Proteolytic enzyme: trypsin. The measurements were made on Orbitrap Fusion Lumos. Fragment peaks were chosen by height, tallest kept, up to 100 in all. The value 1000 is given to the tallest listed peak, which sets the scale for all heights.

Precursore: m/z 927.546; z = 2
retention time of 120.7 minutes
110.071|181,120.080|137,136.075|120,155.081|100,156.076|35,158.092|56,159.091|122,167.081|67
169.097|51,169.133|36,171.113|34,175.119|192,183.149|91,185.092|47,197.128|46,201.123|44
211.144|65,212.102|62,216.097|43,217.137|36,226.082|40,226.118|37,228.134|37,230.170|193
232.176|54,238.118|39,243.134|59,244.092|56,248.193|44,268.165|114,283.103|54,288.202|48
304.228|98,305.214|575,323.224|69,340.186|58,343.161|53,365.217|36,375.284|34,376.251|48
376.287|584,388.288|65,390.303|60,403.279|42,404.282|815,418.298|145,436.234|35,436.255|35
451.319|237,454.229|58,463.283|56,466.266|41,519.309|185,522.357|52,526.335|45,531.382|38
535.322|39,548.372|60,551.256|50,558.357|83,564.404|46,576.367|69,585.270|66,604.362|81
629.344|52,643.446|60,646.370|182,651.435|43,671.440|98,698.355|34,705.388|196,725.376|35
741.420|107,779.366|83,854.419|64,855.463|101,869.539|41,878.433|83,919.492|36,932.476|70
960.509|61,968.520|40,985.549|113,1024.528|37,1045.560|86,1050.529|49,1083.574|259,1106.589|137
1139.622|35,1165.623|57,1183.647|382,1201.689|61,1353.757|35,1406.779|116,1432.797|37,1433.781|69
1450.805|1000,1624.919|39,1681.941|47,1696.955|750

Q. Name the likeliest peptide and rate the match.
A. [TMTpro]-VPGLPTPIENMILR
Probability: 99%

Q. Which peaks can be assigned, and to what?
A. 158.092 = y(1)-NH3, 175.119 = y(1), 268.165 = internal PGL, 288.202 = y(2), 305.214 = intact tag, 340.186 = internal PIE, 365.217 = internal PGLP, 376.287 = a(1), 404.282 = b(1), 436.234 = y(7)-NH3^2+, 454.229 = internal PIEN, 466.266 = internal PGLPT, 558.357 = b(3), 585.270 = internal PIENM, 629.344 = y(5)-NH3, 643.446 = a(4), 646.370 = y(5), 671.440 = b(4), 698.355 = internal PIENMI, 869.539 = b(6), 968.520 = y(8)-NH3, 985.549 = y(8), 1183.647 = y(10), 1353.757 = y(12), 1432.797 = y(13)-H2O, 1433.781 = y(13)-NH3, 1450.805 = y(13)

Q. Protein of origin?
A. Pre-mRNA-processing-splicing factor 8 (Prpf8, Q99PV0), residues 728 to 741.

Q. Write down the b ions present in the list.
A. b1, b3, b4 and b6.